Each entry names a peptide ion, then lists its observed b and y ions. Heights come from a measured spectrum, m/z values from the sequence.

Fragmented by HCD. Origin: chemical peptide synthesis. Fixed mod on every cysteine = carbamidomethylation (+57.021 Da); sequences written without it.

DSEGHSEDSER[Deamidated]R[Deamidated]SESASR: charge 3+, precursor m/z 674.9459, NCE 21
175.119: 4 = y1
203.066: 2 = b2
262.151: 14 = y2
318.651: 4 = y6²⁺
332.109: 2 = b3
333.188: 14 = y3
397.194: 20 = y7²⁺
420.220: 37 = y4
472.665: 2 = b9²⁺
475.736: 21 = y8²⁺
526.189: 2 = b5
537.186: 14 = b10²⁺
540.257: 4 = y9²⁺
549.263: 32 = y5
583.773: 3 = y10²⁺
615.729: 46 = b11²⁺
636.295: 100 = y6
694.271: 35 = b12²⁺
737.787: 11 = b13²⁺
742.264: 3 = b7
793.380: 26 = y7
802.309: 8 = b14²⁺
845.825: 3 = b15²⁺
857.291: 8 = b8
881.343: 2 = b16²⁺
924.859: 2 = b17²⁺
944.323: 6 = b9
950.465: 2 = y8
1073.365: 24 = b10
1230.451: 5 = b11

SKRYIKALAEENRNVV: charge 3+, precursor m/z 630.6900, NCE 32
118.086: 6 = y1
216.134: 1 = b2
217.155: 8 = y2
324.695: 3 = b5²⁺
372.235: 7 = b3
388.742: 43 = b6²⁺
424.261: 66 = b7²⁺
480.803: 70 = b8²⁺
487.299: 5 = y4
516.322: 41 = b9²⁺
535.299: 7 = b4
580.843: 17 = b10²⁺
601.342: 31 = y5
621.844: 4 = y11²⁺
645.364: 9 = b11²⁺
648.383: 25 = b5
702.386: 2 = b12²⁺
730.384: 40 = y6
759.917: 2 = y13²⁺
776.478: 31 = b6
780.436: 4 = b13²⁺
837.458: 37 = b14²⁺
837.968: 34 = y14²⁺
847.515: 24 = b7
859.427: 68 = y7
886.992: 11 = b15²⁺
930.464: 100 = y8
960.599: 4 = b8
1031.636: 2 = b9
1043.548: 25 = y9
1114.585: 16 = y10
1242.680: 2 = y11

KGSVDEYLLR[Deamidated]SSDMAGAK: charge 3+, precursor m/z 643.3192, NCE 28
147.113: 5 = y1
218.150: 2 = y2
275.171: 9 = y3
346.208: 6 = y4
383.674: 2 = y8²⁺
446.724: 3 = b8²⁺
462.216: 1 = y9²⁺
477.249: 9 = y5
487.251: 3 = b5
503.266: 1 = b9²⁺
518.758: 3 = y10²⁺
592.276: 13 = y6
616.294: 17 = b6
625.325: 2 = b11²⁺
679.308: 29 = y7
766.340: 100 = y8
779.357: 66 = b7
892.441: 94 = b8
923.425: 13 = y9
1005.525: 35 = b9
1036.509: 3 = y10

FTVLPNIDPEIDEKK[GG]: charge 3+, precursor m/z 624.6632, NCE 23
249.123: 15 = b2
261.156: 7 = y1
348.192: 14 = b3
373.706: 5 = y5²⁺
389.251: 2 = y2
461.276: 21 = b4
486.753: 68 = y7²⁺
518.293: 5 = y3
544.267: 12 = y8²⁺
633.320: 23 = y4
672.372: 10 = b6
706.357: 100 = y11²⁺
746.404: 14 = y5
762.899: 28 = y12²⁺
785.456: 7 = b7
806.417: 6 = b14²⁺
812.433: 25 = y13²⁺
862.957: 6 = y14²⁺
875.447: 3 = y6
900.483: 15 = b8
972.500: 39 = y7
1087.527: 8 = y8
1126.578: 9 = b10
1411.706: 2 = y11

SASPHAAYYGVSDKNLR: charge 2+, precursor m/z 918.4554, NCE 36
159.076: 12 = b2
175.119: 18 = y1
246.108: 11 = b3
288.203: 8 = y2
343.161: 5 = b4
393.182: 8 = b8²⁺
402.246: 7 = y3
480.220: 27 = b5
530.341: 92 = y4
551.257: 26 = b6
622.294: 22 = b7
732.400: 20 = y6
747.378: 19 = y13²⁺
785.358: 10 = b8
795.905: 18 = y14²⁺
831.468: 8 = y7
888.490: 56 = y8
1051.553: 55 = y9
1214.616: 68 = y10
1285.654: 100 = y11
1356.691: 86 = y12
1493.750: 20 = y13
1590.802: 5 = y14

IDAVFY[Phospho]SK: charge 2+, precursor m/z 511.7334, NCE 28
147.113: 2 = y1
229.118: 56 = b2
234.145: 7 = y2
300.155: 38 = b3
362.159: 2 = y5²⁺
399.224: 2 = b4
477.174: 23 = y3
624.243: 100 = y4
723.311: 37 = y5
794.348: 80 = y6
909.375: 70 = y7

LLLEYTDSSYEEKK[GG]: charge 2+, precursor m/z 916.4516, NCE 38
227.175: 100 = b2
261.156: 30 = y1
340.259: 14 = b3
389.251: 53 = y2
469.302: 7 = b4
518.293: 26 = y3
647.336: 16 = y4
810.399: 9 = y5
897.431: 9 = y6
984.463: 18 = y7
1099.490: 11 = y8
1200.538: 15 = y9
1363.601: 11 = y10
1492.644: 5 = y11

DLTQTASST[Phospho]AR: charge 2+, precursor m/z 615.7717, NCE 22
175.119: 20 = y1
229.118: 42 = b2
246.156: 10 = y2
330.166: 40 = b3
451.192: 10 = y8²⁺
458.225: 14 = b4
501.716: 94 = y9²⁺
514.202: 18 = y4
559.272: 29 = b5
601.234: 66 = y5
630.309: 14 = b6
672.271: 83 = y6
717.341: 18 = b7
773.319: 100 = y7
901.378: 21 = y8
1002.425: 39 = y9